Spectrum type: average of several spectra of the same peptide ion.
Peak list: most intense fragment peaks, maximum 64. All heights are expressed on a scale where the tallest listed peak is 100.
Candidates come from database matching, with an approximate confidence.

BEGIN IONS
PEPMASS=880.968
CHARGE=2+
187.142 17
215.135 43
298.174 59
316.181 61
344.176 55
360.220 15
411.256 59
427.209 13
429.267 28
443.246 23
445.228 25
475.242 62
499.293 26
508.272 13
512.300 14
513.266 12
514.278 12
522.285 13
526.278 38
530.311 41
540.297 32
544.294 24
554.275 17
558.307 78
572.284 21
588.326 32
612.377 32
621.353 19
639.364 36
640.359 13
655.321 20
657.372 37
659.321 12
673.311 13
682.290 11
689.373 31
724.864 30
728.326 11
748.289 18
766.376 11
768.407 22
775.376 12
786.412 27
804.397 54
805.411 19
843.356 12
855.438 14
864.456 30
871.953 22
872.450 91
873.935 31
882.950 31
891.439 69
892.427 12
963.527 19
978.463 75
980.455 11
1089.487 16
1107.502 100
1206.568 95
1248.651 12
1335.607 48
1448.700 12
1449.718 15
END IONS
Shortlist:
- QLAEAGEVVHDLPGGLR, probability 0.90
Modified residues: none
Chemical formula: C76H125N23O25
Explained intensity: 14%
Source protein: Endo-1,3;1,4-beta-D-glucanase (Q9ZT66)
Organism: Zea mays
Peak annotations: 499.29 y5; 612.38 y6; 864.46 y8; 963.53 y9; 1248.65 y12; 724.86 y14(2+); 513.27 b5; 682.29 b7-NH3; 871.95 precursor-H2O(2+); 872.45 precursor-NH3(2+)

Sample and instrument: Taxonomy: Zea mays. The method of fragmentation was CID.